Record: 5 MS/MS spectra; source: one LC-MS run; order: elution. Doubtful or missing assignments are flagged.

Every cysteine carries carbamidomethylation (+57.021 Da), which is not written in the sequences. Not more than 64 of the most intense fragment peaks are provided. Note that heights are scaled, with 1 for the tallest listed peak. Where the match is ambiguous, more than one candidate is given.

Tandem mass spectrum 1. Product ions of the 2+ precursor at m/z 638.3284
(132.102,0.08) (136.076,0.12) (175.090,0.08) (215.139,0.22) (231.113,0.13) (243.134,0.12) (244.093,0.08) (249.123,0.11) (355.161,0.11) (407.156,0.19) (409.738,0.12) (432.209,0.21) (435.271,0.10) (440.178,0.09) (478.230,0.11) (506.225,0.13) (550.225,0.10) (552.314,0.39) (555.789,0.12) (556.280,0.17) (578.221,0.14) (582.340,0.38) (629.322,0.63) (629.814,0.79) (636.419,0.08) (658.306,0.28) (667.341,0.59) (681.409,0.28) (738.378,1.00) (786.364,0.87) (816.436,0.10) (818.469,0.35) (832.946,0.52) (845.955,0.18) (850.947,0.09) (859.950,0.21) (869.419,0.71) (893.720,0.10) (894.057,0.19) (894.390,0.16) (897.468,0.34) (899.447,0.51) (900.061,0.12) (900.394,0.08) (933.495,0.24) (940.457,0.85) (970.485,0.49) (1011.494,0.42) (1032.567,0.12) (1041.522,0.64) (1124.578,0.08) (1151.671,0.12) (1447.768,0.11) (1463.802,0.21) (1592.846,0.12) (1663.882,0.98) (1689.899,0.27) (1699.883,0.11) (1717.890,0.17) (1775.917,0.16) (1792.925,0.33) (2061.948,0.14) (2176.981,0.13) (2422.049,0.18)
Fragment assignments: b2 = 244.093; y6(2+) = 409.738; y3 = 435.271; b4-18 = 440.178; b9(2+) = 555.789; b5-17 = 578.221; y4 = 582.340; precursor-18(2+) = 629.322; precursor-17(2+) = 629.814; y5 = 681.409; y6 = 818.469; y7 = 933.495; y8 = 1032.567
Assignment: QDVDHVFLRF (very strong, 98%)
Elemental formula: C59H86N16O16
Precursor error: +1.2 ppm
Bond coverage: 7 of 9
Observed mass: 1274.642 Da

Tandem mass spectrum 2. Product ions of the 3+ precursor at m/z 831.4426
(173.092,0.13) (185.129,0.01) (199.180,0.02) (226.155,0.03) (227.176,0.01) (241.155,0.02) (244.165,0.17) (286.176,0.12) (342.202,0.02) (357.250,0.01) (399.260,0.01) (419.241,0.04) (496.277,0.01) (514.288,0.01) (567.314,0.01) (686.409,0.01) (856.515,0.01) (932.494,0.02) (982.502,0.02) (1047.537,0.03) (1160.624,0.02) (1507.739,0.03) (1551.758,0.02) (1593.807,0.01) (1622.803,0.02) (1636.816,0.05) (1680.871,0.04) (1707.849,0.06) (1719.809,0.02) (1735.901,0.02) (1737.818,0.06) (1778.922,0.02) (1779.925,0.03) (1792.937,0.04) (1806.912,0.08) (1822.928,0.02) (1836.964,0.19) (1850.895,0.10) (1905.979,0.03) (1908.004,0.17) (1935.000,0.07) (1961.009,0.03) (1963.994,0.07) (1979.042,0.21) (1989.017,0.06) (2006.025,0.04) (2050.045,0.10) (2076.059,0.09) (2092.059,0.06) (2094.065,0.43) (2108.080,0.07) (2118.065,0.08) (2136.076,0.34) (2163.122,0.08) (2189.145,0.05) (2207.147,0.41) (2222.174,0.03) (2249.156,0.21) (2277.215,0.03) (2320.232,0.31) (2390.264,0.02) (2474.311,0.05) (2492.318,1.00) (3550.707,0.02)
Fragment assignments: b2 = 173.092; int(AL) = 185.129; int(LL-28) = 199.180; y2-18 = 226.155; int(LL) = 227.176; y2 = 244.165; b3 = 286.176; int(LLD) = 342.202; y3 = 357.250; b4 = 399.260; b5-18 = 496.277; b5 = 514.288; b6-18 = 567.314; y6 = 686.409; y8 = 856.515; y21(2+) = 1047.537; y23(2+) = 1160.624; b17 = 1636.816; y16 = 1680.871; b18 = 1707.849; a19 = 1778.922; a19 13C = 1779.925; b19 = 1806.912; y18 = 1836.964; b20 = 1905.979; y19 = 1908.004; y20 = 1979.042; b21-18 = 1989.017; y21-18 = 2076.059; y21 = 2094.065; a22 = 2108.080; b22-18 = 2118.065; b22 = 2136.076; y22-18 = 2189.145; y22 = 2207.147; b23 = 2249.156; y23 = 2320.232; precursor = 2492.318
Assignment: TALLDAAGVASLLTTAEAVVTEIPK with a calcium ion in place of two protons (+37.947 Da) (unlocalised) (strong, 90%)
Observed mass: 2491.306 Da

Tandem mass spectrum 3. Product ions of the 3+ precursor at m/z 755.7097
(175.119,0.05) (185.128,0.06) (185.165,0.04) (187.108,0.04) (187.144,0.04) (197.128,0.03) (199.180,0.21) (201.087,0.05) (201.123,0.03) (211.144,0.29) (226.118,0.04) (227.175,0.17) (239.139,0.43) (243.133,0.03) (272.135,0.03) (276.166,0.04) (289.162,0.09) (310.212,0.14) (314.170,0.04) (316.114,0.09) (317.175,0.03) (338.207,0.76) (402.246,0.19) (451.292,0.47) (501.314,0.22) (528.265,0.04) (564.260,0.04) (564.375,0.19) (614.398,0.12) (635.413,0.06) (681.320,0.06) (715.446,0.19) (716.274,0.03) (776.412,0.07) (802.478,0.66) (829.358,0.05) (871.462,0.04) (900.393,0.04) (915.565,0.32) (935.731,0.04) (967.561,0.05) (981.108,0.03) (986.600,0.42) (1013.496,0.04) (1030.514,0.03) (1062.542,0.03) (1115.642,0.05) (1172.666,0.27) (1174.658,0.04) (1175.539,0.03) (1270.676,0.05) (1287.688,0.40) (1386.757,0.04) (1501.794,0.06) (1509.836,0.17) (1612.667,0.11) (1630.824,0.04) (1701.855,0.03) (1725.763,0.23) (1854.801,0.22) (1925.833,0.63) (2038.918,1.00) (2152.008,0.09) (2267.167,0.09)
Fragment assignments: y1 = 175.119; a2 = 199.180; b2 = 227.175; y2 = 276.166; int(IAE) = 314.170; b6-18 = 635.413; y5 = 681.320; y13 = 1612.667; y14 = 1725.763; y15 = 1854.801; y16 = 1925.833; y17 = 2038.918; y18 = 2152.008
Assignment: LLIAELAISACEFMFEETR with a sodium ion in place of a proton (+21.982 Da); the site is not settled (strong, 90%)
Observed mass: 2264.107 Da

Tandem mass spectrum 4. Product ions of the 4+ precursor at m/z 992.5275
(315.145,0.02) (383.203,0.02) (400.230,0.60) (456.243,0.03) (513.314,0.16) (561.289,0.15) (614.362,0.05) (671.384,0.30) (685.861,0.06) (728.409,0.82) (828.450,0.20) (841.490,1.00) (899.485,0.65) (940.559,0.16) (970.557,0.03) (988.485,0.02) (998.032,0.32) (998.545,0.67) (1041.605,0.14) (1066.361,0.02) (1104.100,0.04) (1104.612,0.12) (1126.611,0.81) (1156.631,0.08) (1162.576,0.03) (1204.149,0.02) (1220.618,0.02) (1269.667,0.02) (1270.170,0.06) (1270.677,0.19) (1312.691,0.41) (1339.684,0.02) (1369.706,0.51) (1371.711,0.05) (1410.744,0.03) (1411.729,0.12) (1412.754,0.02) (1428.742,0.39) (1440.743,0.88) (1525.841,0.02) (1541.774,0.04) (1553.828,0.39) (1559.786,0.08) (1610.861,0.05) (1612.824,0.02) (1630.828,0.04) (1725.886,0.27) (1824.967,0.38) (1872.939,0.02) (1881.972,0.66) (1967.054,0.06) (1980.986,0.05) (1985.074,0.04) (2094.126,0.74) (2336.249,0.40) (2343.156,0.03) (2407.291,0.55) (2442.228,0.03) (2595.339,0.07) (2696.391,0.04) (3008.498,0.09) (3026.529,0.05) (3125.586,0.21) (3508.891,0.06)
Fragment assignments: int(WGA) = 315.145; y3-17 = 383.203; y3 = 400.230; y4 = 513.314; b5-18 = 561.289; y5 = 614.362; y6 = 671.384; y7 = 728.409; b8-18 = 828.450; y8 = 841.490; b9-18 = 899.485; y9 = 940.559; b10-18 = 998.545; y10 = 1041.605; b22(2+) = 1104.612; y11 = 1156.631; b25(2+) = 1270.170; y12 = 1270.677; y13 = 1371.711; y14-18 = 1410.744; y14-17 = 1411.729; y14 = 1428.742; y15-18 = 1541.774; y15 = 1559.786; y16-18 = 1612.824; y16 = 1630.828; y18 = 1872.939
Assignment: RHDGLPGLAVQ[-17.0265]WGAIGDVGIVLEAMGTNDTVIGGTLPQR (very weak, 30%)
Observed mass: 3966.081 Da

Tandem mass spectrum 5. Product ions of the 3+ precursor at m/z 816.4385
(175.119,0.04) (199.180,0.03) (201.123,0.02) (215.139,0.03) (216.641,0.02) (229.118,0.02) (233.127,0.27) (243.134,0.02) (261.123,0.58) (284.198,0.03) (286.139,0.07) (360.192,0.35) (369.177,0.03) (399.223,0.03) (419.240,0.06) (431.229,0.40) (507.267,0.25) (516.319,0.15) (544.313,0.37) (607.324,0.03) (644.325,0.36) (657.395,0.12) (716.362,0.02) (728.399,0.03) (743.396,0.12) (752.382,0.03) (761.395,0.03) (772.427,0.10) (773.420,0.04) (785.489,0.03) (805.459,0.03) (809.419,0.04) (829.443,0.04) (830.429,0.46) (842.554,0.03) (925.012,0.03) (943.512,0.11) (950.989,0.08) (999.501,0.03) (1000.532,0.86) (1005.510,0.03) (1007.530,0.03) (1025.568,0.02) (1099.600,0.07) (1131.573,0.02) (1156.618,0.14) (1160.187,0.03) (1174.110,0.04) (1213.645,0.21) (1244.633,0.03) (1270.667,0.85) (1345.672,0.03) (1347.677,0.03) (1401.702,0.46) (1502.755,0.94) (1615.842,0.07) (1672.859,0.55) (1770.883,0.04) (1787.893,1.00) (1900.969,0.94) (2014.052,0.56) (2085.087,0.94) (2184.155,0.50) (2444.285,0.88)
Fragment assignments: y1 = 175.119; int(LS) = 201.123; int(IT) = 215.139; int(ID) = 229.118; a2 = 233.127; b2 = 261.123; int(VAL) = 284.198; int(IDG) = 286.139; b3 = 360.192; int(LIDG) = 399.223; b4 = 431.229; y4 = 507.267; a5 = 516.319; b5 = 544.313; y12(2+) = 607.324; y5 = 644.325; b6 = 657.395; y6 = 743.396; b7 = 772.427; precursor-18(3+) = 809.419; b8 = 829.443; y7 = 830.429; y8 = 943.512; y19(2+) = 950.989; y9 = 1000.532; y20(2+) = 1007.530; b10-18 = 1025.568; y10 = 1099.600; y11 = 1156.618; y23(2+) = 1174.110; y12 = 1213.645; y13 = 1270.667; b14 = 1345.672; y14 = 1401.702; y15 = 1502.755; y16 = 1615.842; y17 = 1672.859; y18 = 1787.893; y19 = 1900.969; y20 = 2014.052; y21 = 2085.087; y22 = 2184.155; precursor = 2444.285
Assignment: PYVALIDGITMGGGVGLSVHGQFR picked at isotope +3 (strong, 90%)
Elemental formula: C110H174N30O31S
Bond coverage: 21 of 23
Observed mass: 2446.294 Da (M+3 peak)

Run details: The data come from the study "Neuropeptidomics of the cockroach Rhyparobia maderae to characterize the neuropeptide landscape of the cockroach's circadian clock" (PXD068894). Pooled tissues extracted in 50% methanol/1% formic acid, sonicated, centrifuged, methanol removed, desalted on C18 StageTips; EASY nanoLC 1000 coupled to Q Exactive Plus, data-dependent MS/MS, PEAKS identification. Experimental condition: organism: Rhyparobia maderae; material: brain and retrocerebral complex; health: healthy adult male; extract: 50% methanol, 1% formic acid. Digested with trypsin. These spectra were measured on Q Exactive Plus.